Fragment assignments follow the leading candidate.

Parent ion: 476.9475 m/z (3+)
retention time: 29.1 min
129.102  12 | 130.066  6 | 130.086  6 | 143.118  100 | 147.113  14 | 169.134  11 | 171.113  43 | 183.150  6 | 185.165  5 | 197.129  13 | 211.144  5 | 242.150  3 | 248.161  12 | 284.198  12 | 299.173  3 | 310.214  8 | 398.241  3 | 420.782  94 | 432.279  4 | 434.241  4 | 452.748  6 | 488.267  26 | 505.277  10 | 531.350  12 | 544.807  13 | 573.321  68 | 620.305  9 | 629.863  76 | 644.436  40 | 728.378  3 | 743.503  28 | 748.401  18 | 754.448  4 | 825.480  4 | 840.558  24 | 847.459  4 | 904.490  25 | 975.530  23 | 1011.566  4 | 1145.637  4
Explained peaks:
* 129.102 = y1-H2O
* 130.086 = y1-NH3
* 143.118 = a2
* 147.113 = y1
* 171.113 = b2
* 242.150 = internal GLA
* 248.161 = y2
* 284.198 = b3
* 299.173 = internal GLAG
* 434.241 = y3
* 452.748 = y8^2
* 488.267 = y9^2
* 505.277 = y4
* 544.807 = y10^2
* 573.321 = y11^2
* 620.305 = y5
* 629.863 = y12^2
* 748.401 = y6
* 904.490 = y8
* 975.530 = y9
* 1145.637 = y11
Assignment: AVLGLAGVKDAWTK
Estimated confidence: confident
Not ruled out: none found
Mods: none | Theoretical neutral mass: 1427.8136 Da | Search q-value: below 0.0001 | Species: Methanococcus maripaludis | Observed mass: 1427.821 Da | Stretches of unproven order: A1-V2, G7-V8
Further peaks fit a co-eluting peptide: IPVIVATLK, charge 2, m/z 477.33; its peaks: b2 211.144, b3 310.214, y4 432.279, y5 531.350, y6 644.436, y7 743.503, y8 840.558

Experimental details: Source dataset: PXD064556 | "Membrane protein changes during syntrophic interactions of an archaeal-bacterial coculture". Species listed for the study: Nitratidesulfovibrio vulgaris str. Hildenborough and Methanococcus maripaludis S2. Conditions of this sample: treatment: monoculture; material: whole cells; medium: CCMA medium, anaerobic, 37 °C; time: stationary phase. The enzyme used for digestion was trypsin. Measured on Orbitrap Exploris 480 (HCD).